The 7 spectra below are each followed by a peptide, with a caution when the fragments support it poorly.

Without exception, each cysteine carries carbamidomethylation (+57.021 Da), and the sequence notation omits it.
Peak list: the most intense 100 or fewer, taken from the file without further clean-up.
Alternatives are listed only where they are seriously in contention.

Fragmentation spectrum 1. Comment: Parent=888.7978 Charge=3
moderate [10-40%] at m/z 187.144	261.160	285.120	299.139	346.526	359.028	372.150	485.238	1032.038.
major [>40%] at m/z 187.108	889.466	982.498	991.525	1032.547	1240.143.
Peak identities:
991.53 → y9+
982.50 → y18++
1032.04 → y19++ +V
187.11 → b2+ +VS
ID: VSGGTSIVGEDLSKETITTSIEEAIK
Confidence in the match: 0.60
Also possible: nothing close

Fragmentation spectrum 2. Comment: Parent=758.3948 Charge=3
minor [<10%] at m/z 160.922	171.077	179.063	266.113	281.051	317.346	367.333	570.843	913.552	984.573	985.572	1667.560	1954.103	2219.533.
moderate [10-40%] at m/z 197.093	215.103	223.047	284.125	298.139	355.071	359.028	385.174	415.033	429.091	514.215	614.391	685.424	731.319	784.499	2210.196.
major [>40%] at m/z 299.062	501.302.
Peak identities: none made
ID: no peptide assigned

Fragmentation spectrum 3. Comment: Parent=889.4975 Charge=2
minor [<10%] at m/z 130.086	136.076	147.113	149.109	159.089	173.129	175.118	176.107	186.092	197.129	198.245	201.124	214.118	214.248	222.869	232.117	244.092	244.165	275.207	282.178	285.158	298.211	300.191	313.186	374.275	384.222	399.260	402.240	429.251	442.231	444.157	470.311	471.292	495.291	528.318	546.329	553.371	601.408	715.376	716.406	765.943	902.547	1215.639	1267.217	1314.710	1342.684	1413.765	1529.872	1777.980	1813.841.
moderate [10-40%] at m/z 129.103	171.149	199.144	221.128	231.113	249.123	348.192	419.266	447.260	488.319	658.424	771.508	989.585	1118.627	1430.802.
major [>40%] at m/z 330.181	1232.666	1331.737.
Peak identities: none made
ID: not identified

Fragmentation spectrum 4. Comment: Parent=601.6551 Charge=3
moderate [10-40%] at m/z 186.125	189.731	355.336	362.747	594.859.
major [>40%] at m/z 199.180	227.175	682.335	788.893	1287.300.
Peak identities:
682.34 → y11++
788.89 → y13++ +NV
227.18 → b2+ +IL
199.18 → a2+
ID: ILNVTKNPANRDYER
Confidence in the match: 0.60
Also possible: nothing close

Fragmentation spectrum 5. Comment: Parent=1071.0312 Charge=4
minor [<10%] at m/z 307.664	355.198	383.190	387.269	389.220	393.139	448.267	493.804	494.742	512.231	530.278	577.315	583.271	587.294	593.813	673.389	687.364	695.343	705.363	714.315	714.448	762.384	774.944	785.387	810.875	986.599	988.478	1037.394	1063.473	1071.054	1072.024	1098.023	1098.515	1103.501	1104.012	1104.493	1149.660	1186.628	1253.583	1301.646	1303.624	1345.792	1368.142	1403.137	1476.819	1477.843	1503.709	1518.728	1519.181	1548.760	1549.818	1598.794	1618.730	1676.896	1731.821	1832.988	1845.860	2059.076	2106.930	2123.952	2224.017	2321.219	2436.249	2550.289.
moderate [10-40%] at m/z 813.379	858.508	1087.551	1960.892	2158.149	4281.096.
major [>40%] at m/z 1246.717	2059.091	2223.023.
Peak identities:
387.27 → y3+ +IVR
714.45 → y6+ +VVE
858.51 → y8+ +GS
986.60 → y9+ +K
493.80 → y9++
1149.66 → y10+ +Y
1246.72 → y11+ +P
1345.79 → y12+ +V
673.39 → y12++
1476.82 → y13+ +M
1676.90 → y15+ +EA
1832.99 → y17+ +GV
2059.09 → y19+ +PE
2158.15 → y20+ +V
2321.22 → y21+ +Y
2436.25 → y22+ +D
2550.29 → y23+ +N
448.27 → b3+ +KYR
705.36 → b5+ +QE
762.38 → b6+ +G
988.48 → b8+ +PE
494.74 → b8++
1087.55 → b9+ +V
1186.63 → b10+ +V
593.81 → b10++
1301.65 → b11+ +D
1503.71 → b13+ +SD
1618.73 → b14+ +D
1731.82 → b15+ +L
1845.86 → b16+ +N
1960.89 → b17+ +D
2123.95 → b18+ +Y
2223.02 → b19+ +V
1253.58 → b22++ +PEG
1403.14 → b25++ +VEA
687.36 → b5-H2O+
2106.93 → b18-NH3+
1103.50 → b19-NH3++
4281.10 → prec+
383.19 → int GPEV
389.22 → int PYK
393.14 → int NDY
512.23 → int PEGVE
583.27 → int PEGVEA
1104.01 → b19-NH3++ M+1
2224.02 → b19+ M+1
ID: KYRQEGPEVVDSDDLNDYVPEGVEAMVPYKGSVVEIVR
Confidence in the match: 0.99
Also possible: nothing close

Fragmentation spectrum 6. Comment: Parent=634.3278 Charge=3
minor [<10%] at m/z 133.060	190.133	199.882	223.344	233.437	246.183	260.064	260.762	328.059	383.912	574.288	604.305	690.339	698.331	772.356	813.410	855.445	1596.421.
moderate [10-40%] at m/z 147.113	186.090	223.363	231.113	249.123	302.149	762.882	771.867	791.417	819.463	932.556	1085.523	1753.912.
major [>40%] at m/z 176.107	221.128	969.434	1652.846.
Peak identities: none made
ID: no confident match

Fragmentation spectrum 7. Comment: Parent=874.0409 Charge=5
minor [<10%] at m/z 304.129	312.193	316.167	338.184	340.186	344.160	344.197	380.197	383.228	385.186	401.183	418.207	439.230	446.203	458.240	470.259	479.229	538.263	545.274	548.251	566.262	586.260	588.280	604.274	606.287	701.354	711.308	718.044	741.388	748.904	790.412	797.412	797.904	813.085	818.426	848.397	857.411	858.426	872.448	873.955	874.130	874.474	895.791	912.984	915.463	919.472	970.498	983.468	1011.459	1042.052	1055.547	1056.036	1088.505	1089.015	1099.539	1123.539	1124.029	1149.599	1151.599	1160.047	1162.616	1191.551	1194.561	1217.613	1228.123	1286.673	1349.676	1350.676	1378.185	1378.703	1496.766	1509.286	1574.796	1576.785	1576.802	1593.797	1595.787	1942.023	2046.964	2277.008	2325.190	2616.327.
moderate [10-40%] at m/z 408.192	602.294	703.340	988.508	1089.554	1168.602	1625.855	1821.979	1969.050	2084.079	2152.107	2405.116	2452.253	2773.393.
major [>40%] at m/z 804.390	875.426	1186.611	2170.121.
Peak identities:
338.18 → y2+ +YR
439.23 → y3+ +T
602.29 → y4+ +Y
703.34 → y5+ +T
804.39 → y6+ +T
988.51 → y8+ +IA
1089.55 → y9+ +T
1186.61 → y10+ +P
1349.68 → y11+ +Y
1593.80 → y13+ +PF
470.26 → b5+
1286.67 → b12+
748.90 → b14++ +PL
1625.86 → b15+ +E
1821.98 → b17+ +PV
1969.05 → b18+ +F
1042.05 → b19++ +N
2170.12 → b20+ +S
2452.25 → b23+ +PGQ
2773.39 → b26+ +YSA
857.41 → y7-H2O+
970.50 → y8-H2O+
1168.60 → y10-H2O+
1576.79 → y13-NH3+
2152.11 → b20-H2O+
1217.61 → b23-H2O++
1378.19 → b26-H2O++
312.19 → int PTI
316.17 → int APF
340.19 → int PLE
344.20 → int PVF
383.23 → int PTIA
408.19 → int PFY
446.20 → int FNSP
458.24 → int PVFN
479.23 → int APFY
545.27 → int PVFNS
604.27 → int PGQYSA
1350.68 → y11+ M+1
ID: VEIGAGDKKKEMPLEPVFNSPGQYSAPFYPTIATTYTYR
Confidence in the match: 0.99
Also possible: nothing close

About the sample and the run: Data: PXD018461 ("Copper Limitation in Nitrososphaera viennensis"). This sample is of Nitrososphaera viennensis EN76 origin. Digestion of the proteins employed trypsin. MS instrument: Q Exactive Plus. Fragment m/z values are singly charged equivalents where a charge could be assigned, and as recorded otherwise.